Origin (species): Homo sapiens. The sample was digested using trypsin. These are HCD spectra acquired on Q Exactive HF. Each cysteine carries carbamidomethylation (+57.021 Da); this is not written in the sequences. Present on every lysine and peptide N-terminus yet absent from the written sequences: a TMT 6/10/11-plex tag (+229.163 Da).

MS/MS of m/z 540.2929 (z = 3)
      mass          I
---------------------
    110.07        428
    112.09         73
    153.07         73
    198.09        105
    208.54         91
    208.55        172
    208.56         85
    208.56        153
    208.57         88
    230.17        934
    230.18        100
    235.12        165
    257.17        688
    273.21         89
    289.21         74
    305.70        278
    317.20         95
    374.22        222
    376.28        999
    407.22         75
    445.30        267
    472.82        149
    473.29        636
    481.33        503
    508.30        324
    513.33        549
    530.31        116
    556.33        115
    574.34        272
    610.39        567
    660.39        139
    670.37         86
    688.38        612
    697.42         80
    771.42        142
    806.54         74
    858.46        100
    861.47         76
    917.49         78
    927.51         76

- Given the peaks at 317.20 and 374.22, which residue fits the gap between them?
  The difference is 57.02, which corresponds to glycine (G), residue mass 57.02.

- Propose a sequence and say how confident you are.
  SGVTNM(ox)SSPHK [99%]

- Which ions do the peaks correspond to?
  376.28 y1 | 230.17 cleaved tag | 257.17 y2++ | 473.29 b3 | 688.38 b5 | 610.39 y3 | 513.33 y2 | 110.07 immonium H | 305.70 y3++ | 574.34 b4 | 445.30 a3 | 374.22 b2 | 235.12 int(PH) | 771.42 b6-CH4SO | 660.39 a5 | 556.33 b4-H2O | 858.46 b7-CH4SO | 317.20 b1 | 670.37 b5-H2O | 697.42 y4 | 289.21 a1

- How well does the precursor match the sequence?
  By calculation the m/z is 540.2923, which means an error of +1.1 ppm.

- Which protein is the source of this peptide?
  TBC1 domain family member 13 (TBC1D13, Q9NVG8), residues 177 to 187.